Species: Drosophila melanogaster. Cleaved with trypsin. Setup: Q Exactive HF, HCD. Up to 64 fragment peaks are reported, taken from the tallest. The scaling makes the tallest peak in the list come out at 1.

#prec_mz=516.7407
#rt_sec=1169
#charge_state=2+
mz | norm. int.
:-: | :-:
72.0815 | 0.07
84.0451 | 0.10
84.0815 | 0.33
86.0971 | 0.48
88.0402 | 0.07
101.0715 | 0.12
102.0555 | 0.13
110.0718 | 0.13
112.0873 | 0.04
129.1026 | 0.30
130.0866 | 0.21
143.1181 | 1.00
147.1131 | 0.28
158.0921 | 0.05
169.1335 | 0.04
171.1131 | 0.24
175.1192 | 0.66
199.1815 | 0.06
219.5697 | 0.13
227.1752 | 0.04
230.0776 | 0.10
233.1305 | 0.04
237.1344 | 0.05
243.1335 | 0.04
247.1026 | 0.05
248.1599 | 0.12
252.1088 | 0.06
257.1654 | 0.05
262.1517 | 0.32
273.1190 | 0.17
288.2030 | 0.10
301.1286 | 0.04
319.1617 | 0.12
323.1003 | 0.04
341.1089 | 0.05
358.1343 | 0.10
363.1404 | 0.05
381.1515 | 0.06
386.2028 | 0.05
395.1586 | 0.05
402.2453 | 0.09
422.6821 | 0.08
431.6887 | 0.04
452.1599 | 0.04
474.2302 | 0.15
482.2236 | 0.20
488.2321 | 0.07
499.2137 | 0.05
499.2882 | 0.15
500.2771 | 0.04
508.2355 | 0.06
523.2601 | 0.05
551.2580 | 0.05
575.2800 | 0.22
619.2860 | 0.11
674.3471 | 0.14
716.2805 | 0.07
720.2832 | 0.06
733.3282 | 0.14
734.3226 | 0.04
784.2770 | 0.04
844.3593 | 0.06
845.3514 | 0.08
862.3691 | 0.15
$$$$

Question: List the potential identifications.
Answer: GLENHYGDK
How sure: 99%
Lower-ranked matches: none found

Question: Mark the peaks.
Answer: 147.1131 y1, 319.1617 y3, 482.2236 y4, 619.2860 y5, 733.3282 y6, 862.3691 y7, 431.6887 y7^2, 488.2321 y8^2, 171.1131 b2, 551.2580 b5, 129.1026 y1-18, 130.0866 y1-17, 844.3593 y7-18, 845.3514 y7-17, 422.6821 y7-18^2, 143.1181 a2, 523.2601 a5, 243.1335 internal LE, 252.1088 internal NH, 301.1286 internal HY, 363.1404 internal ENH-18, 381.1515 internal ENH, 84.0451 imm(E-18), 84.0815 imm(K-17), 86.0971 imm(L/I), 88.0402 imm(D), 102.0555 imm(E), 110.0718 imm(H)